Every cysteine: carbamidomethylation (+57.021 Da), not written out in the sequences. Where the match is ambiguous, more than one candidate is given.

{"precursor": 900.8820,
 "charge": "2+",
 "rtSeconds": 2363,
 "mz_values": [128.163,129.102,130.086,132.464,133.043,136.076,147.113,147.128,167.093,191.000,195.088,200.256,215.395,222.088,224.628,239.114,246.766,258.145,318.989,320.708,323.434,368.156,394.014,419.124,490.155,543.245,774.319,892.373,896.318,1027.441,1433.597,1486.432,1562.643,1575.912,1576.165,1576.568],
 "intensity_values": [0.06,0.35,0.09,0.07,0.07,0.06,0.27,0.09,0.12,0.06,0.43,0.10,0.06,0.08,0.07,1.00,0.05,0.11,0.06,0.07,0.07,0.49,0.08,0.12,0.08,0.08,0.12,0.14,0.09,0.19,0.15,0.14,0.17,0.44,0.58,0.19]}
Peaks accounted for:
- y1, 147.113
- y8, 1027.441
- y11, 1433.597
- y12, 1562.643
- b2, 239.114
- b3, 368.156
- b6, 774.319
- y1-H2O, 129.102
- y1-NH3, 130.086
- y2-H2O, 258.145
- p-NH3^2, 892.373
- internal CEE, 419.124
- Imm-C(cam), 133.043
- Imm-Y, 136.076
Leading candidate: THEYGWYCEEAVEK (highly likely)
Explained intensity: 52%
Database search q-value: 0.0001
From protein: cysteine desulfurase (G4LZ70)
Position in protein: 79-92
Organism: Schistosoma mansoni

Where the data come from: The origin of the sample is Schistosoma mansoni. Sample details: material: esophageal fragment; time: adult, 45 days after mouse infection. The protease here was trypsin.